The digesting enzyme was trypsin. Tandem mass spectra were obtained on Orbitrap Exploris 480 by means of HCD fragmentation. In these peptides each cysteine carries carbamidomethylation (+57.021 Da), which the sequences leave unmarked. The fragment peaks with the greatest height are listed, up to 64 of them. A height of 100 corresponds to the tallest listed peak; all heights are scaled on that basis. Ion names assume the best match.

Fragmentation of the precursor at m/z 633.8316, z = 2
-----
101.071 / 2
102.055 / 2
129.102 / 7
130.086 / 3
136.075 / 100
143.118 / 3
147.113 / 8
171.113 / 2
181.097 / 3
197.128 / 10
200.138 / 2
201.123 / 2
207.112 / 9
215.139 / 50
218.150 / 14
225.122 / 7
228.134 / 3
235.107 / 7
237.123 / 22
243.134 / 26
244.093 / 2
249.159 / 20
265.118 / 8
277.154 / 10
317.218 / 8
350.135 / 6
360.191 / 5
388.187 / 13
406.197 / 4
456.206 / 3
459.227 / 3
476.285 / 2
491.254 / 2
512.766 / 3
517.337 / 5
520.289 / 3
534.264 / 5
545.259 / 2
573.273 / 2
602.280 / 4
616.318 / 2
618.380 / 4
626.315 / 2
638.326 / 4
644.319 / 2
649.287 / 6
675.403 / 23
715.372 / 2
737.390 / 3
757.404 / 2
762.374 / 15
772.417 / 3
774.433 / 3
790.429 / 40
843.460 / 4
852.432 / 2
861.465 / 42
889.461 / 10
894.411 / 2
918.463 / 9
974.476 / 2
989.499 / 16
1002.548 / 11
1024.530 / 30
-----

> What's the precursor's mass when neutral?
1265.649 Da, the result of (m/z minus 1.00728) times 2.

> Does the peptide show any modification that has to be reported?
No, none to report.

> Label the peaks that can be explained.
m/z 101.071: immonium Q
m/z 102.055: immonium E
m/z 129.102: y1-H2O+
m/z 130.086: y1-NH3+
m/z 136.075: immonium Y
m/z 147.113: y1+
m/z 200.138: y2-H2O+
m/z 201.123: y2-NH3+
m/z 218.150: y2+
m/z 237.123: a2+
m/z 265.118: b2+
m/z 317.218: y3+
m/z 360.191: b3-H2O+
m/z 757.404: y7-NH3+
m/z 774.433: y7+
m/z 889.461: y8+
m/z 1002.548: y9+

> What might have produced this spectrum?
1) TYIDQSLEVAK, probability 0.99
Apparently also in the isolation window: YLAGVLDSNASR, 2+, precursor 633.33. Ions: b2+ 277.154, y5+ 534.264, y6+ 649.287, y7+ 762.374, y9+ 918.463, y10+ 989.499